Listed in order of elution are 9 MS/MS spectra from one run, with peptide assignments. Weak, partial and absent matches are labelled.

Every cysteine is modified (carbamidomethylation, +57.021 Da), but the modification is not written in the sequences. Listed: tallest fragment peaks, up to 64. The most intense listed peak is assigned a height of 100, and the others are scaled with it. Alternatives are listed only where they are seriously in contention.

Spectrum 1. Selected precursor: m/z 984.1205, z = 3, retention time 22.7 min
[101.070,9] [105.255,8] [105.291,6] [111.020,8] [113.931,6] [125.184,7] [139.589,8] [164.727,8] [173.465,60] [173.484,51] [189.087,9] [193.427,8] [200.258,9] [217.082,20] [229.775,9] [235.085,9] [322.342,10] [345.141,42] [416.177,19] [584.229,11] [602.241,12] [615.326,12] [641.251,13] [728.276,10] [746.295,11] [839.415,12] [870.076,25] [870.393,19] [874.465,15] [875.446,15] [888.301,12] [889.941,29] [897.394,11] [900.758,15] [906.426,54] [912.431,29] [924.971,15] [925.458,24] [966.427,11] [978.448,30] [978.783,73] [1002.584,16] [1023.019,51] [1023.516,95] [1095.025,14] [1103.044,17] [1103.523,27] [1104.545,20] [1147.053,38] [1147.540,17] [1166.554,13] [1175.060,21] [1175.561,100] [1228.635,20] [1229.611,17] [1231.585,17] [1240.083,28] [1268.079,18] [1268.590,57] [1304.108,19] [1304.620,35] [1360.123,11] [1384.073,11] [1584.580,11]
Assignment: SEQAGEGSCPVATSSHHPEKPTSVLDDK
Confidence: highly likely, 90%
Runners-up: -
Elemental formula: C121H192N36O48S | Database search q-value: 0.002 | Protein match: Reticulon-like protein (rtn1, B6JZ25) | Neutral mass: 2949.340 Da
What each peak is: 189.087 = y3++; 874.465 = y8; 1228.635 = y11; 924.971 = y17++; 1023.019 = y19++; 1103.044 = y20++; 1175.060 = y22++; 1268.079 = y24++; 217.082 = b2; 345.141 = b3; 416.177 = b4; 602.241 = b6; 746.295 = b8; 1166.554 = y22-NH3++; 584.229 = b6-H2O; 641.251 = b7-H2O; 728.276 = b8-H2O; 978.448 = prec-NH3+++; 101.070 = Imm-Q; 978.783 = prec-NH3+++ isotope; 1023.516 = y19++ isotope

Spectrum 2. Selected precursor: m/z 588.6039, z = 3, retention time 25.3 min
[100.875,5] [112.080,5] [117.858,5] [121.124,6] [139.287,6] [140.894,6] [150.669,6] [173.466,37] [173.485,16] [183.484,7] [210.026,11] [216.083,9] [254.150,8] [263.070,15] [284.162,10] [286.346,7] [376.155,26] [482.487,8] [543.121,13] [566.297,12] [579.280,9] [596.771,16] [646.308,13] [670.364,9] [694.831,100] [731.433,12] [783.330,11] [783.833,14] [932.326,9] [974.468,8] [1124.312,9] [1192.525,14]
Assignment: M(ox)DIPVSEEEAKEN(deam)AGK
Confidence: about even, 60%
Runners-up: -
Neutral mass: 1762.790 Da
What each peak is: 1192.525 = y11; 596.771 = y11++; 646.308 = y12++; 694.831 = y13++; 263.070 = b2; 376.155 = b3; 284.162 = int(PVS)

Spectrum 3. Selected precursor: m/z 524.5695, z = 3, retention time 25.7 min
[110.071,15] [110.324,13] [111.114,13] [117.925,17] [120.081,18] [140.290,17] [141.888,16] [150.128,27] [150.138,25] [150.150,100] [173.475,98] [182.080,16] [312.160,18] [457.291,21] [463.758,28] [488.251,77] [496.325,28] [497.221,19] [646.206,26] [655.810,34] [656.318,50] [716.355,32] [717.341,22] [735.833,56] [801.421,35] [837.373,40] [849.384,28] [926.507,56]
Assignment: TCCSHPLDIPSER
Confidence: highly likely, 85%
Runners-up: -
Elemental formula: C63H102N20O23S2 | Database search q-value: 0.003 | Protein match: isopentenyl-diphosphate Delta-isomerase (idi1, B6K6H5) | Neutral mass: 1570.687 Da
What each peak is: 488.251 = y4; 716.355 = y6; 926.507 = y8; 463.758 = y8++; 655.810 = y11++; 735.833 = y12++; 646.206 = b5; 110.071 = Imm-H

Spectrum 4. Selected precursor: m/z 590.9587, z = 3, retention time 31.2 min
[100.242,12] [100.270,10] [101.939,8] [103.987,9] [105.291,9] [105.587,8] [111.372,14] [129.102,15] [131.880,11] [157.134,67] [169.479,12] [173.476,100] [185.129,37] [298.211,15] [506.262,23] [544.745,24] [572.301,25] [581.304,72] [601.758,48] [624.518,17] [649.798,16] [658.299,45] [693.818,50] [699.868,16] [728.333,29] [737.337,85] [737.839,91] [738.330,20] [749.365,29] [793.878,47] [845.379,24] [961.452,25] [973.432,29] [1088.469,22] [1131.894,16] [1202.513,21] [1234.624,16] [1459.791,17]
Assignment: ALLSALNDGASN(deam)HSGSQK
Confidence: highly likely, 90%
Runners-up: -
Elemental formula: C72H119N23O29 | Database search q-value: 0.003 | Protein match: Fungal protein (pdc1, B6K342) | Neutral mass: 1769.854 Da
What each peak is: 506.262 = y5; 845.379 = y8; 973.432 = y10; 1088.469 = y11; 1202.513 = y12; 601.758 = y12++; 658.299 = y13++; 693.818 = y14++; 737.337 = y15++; 793.878 = y16++; 185.129 = b2; 298.211 = b3; 129.102 = y1-H2O; 728.333 = y15-H2O++; 157.134 = a2; 737.839 = y15++ isotope

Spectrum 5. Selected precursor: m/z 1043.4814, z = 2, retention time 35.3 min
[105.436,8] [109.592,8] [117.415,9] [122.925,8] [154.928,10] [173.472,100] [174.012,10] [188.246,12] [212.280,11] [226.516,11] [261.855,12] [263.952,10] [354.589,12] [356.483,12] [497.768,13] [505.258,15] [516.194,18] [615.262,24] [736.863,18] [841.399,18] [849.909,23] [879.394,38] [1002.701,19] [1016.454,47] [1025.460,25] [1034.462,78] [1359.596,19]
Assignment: EEEQVLDNLHSATDAASEK
Confidence: highly likely, 90%
Runners-up: -
Elemental formula: C85H136N24O37 | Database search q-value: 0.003 | Protein match: Reticulon-like protein (rtn1, B6JZ25) | Neutral mass: 2084.948 Da
What each peak is: 505.258 = y5; 879.394 = y9; 1016.454 = y10; 849.909 = y16++; 516.194 = b4; 615.262 = b5; 841.399 = y16-NH3++; 1034.462 = prec-H2O++

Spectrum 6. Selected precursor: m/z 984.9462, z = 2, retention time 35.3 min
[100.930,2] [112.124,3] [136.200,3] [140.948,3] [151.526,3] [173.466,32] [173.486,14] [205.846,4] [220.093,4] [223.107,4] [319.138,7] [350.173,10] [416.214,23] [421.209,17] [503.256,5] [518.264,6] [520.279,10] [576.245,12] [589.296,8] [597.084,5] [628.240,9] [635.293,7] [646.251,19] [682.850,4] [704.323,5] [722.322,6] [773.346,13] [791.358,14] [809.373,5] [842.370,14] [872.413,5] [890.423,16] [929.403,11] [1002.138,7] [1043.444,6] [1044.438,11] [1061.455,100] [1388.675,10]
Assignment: SYVAVDSSVPEGTTCPVSN
Confidence: almost certain, 99%
Runners-up: -
Elemental formula: C82H129N21O33S | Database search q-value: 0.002 | Protein match: Reticulon-like protein (rtn1, B6JZ25) | Neutral mass: 1967.878 Da
What each peak is: 220.093 = y2; 416.214 = y4; 576.245 = y5; 1061.455 = y10; 350.173 = b3; 421.209 = b4; 520.279 = b5; 635.293 = b6; 722.322 = b7; 809.373 = b8; 1043.444 = y10-H2O; 1044.438 = y10-NH3; 704.323 = b7-H2O; 791.358 = b8-H2O; 890.423 = b9-H2O; 223.107 = a2; 646.251 = int(PEGTTC)

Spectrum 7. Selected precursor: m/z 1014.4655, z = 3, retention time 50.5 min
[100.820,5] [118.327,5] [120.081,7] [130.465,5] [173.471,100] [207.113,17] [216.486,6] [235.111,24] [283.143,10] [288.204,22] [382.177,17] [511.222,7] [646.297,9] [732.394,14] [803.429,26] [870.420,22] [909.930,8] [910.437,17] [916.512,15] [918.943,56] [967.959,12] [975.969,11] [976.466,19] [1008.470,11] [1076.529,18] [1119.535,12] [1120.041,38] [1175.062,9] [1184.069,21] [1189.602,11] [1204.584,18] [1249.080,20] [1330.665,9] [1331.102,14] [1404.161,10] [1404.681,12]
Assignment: AYFYEESSLNPHSPNDSGELATLDDLR selected as M+1
Confidence: highly likely, 85%
Runners-up: -
Elemental formula: C132H194N34O49 | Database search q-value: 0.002 | Protein match: Acireductone dioxygenase (adi1, B6JVA2) | Neutral mass: 3040.375 Da (M+1 peak)
What each peak is: 288.204 = y2; 732.394 = y6; 803.429 = y7; 916.512 = y8; 1189.602 = y11; 870.420 = y16++; 918.943 = y17++; 975.969 = y18++; 1119.535 = y21++; 1184.069 = y22++; 235.111 = b2; 382.177 = b3; 909.930 = y17-H2O++; 910.437 = y17-NH3++; 1175.062 = y22-H2O++; 207.113 = a2; 1008.470 = prec-NH3+++; 120.081 = Imm-F; 976.466 = y18++ isotope; 1120.041 = y21++ isotope

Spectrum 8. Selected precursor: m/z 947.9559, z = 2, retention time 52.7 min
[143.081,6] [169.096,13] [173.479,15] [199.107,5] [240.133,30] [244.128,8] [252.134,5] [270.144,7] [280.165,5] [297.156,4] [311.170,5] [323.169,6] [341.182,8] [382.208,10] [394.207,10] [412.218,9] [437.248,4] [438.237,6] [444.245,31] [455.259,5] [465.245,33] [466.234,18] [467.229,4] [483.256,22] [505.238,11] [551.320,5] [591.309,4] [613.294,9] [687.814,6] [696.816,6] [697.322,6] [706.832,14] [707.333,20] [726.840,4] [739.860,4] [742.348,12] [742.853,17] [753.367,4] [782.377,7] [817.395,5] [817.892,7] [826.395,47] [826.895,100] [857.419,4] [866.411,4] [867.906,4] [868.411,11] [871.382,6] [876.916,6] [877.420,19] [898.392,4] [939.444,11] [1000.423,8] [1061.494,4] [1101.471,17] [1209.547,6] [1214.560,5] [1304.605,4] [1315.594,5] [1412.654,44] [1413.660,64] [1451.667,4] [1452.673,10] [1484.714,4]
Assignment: AATPAAPTLTEEEFPSLGA + a sodium ion in place of a proton (+21.982 Da) (site open)
Confidence: highly likely, 90%
Runners-up: -
Protein match: Serpine1 like protein (oga1, B6K6P6) | Neutral mass: 1893.897 Da
What each peak is: 444.245 = y5; 591.309 = y6; 871.382 = y8; 1000.423 = y9; 1101.471 = y10; 1214.560 = y11; 1315.594 = y12; 1412.654 = y13; 143.081 = b2; 244.128 = b3; 341.182 = b4; 412.218 = b5; 483.256 = b6; 1304.605 = b13; 1451.667 = b14; 323.169 = b4-H2O; 394.207 = b5-H2O; 465.245 = b6-H2O; 455.259 = a6; 939.444 = prec-NH3++; 240.133 = int(PAA); 252.134 = int(ATP-H2O); 270.144 = int(ATP); 438.237 = int(PAAPT); 551.320 = int(PAAPTL); 1413.660 = y13 isotope

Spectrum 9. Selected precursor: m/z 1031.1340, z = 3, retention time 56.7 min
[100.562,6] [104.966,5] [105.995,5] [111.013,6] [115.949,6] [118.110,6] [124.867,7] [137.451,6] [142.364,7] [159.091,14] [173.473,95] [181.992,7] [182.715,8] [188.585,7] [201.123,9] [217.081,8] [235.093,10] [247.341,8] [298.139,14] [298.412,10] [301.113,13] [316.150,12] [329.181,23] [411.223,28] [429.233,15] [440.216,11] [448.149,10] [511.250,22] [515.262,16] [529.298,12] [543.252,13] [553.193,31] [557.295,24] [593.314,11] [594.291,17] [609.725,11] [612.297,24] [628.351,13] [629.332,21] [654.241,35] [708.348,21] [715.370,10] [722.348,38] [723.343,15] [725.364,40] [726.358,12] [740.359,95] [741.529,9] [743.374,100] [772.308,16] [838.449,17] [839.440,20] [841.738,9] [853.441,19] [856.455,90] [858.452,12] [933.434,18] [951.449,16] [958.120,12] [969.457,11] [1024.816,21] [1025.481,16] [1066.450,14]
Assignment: DISLQWIPN(deam)GVAATQPSENQTDATM(ox)GNES
Confidence: about even, 60%
Runners-up: DISLQWIPNGVAATQPSEN(deam)QTDATM(ox)GNES - less likely, 15%; DISLQWIPNGVAATQPSENQTDATM(ox)GNES selected as M+1 - less likely, 5%
Either deamidation, or the instrument picked a heavier isotope.
Neutral mass: 3090.380 Da
What each peak is for the leading candidate: 235.093 = y2; 553.193 = y5; 654.241 = y6; 316.150 = b3; 429.233 = b4; 557.295 = b5; 743.374 = b6; 856.455 = b7; 217.081 = y2-H2O; 298.139 = b3-H2O; 411.223 = b4-H2O; 725.364 = b6-H2O; 726.358 = b6-NH3; 838.449 = b7-H2O; 839.440 = b7-NH3; 201.123 = a2; 529.298 = a5; 301.113 = int(GNE); 329.181 = int(SLQ); 440.216 = int(PN(deam)GVA); 448.149 = int(M(ox)GNE); 511.250 = int(PN(deam)GVAA); 515.262 = int(SLQW); 159.091 = Imm-W

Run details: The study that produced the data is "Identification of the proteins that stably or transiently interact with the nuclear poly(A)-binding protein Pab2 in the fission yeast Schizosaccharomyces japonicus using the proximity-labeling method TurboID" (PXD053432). Organism(s): Schizosaccharomyces japonicus. Proteins were cut into peptides with trypsin. Measured on Orbitrap Fusion (HCD).